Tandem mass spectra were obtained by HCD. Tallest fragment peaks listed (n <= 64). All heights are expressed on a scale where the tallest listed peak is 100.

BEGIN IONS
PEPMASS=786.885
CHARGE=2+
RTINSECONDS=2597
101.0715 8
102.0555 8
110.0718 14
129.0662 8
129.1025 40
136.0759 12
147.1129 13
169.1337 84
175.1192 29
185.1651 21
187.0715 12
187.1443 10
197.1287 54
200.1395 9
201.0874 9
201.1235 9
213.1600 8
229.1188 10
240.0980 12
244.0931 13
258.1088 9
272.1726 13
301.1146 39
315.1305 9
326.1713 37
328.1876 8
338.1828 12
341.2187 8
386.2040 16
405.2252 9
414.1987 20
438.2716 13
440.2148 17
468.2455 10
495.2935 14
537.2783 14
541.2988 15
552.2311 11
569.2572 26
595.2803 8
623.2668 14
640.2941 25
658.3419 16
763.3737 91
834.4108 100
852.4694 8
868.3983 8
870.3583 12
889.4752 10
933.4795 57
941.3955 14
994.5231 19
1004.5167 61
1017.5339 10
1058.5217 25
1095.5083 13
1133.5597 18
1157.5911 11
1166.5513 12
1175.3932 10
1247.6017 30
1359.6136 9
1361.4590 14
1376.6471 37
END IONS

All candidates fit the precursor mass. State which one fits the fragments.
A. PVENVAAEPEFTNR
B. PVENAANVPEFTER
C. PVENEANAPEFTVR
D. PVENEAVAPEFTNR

Option D. Matched b and y ions stand at 9 for A, 7 for B, 11 for C and 14 for D.

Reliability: very strong, 99%
Annotated peaks: {"y1": 175.1192, "y4": 537.2783, "y6": 763.3737, "y7": 834.4108, "y8": 933.4795, "y9": 1004.5167, "y10": 1133.5597, "y11": 1247.6017, "y12": 1376.6471, "b2": 197.1287, "b3": 326.1713, "b4": 440.2148, "b5": 569.2572, "b6": 640.2941, "y12-NH3": 1359.6136, "b5-NH3": 552.2311, "b6-NH3": 623.2668, "a2": 169.1337, "int. EA": 201.0874, "int. VE-CO": 201.1235, "int. VE": 229.1188, "int. EN": 244.0931, "int. NEA": 315.1305, "int. NEAV": 414.1987, "Imm-E": 102.0555}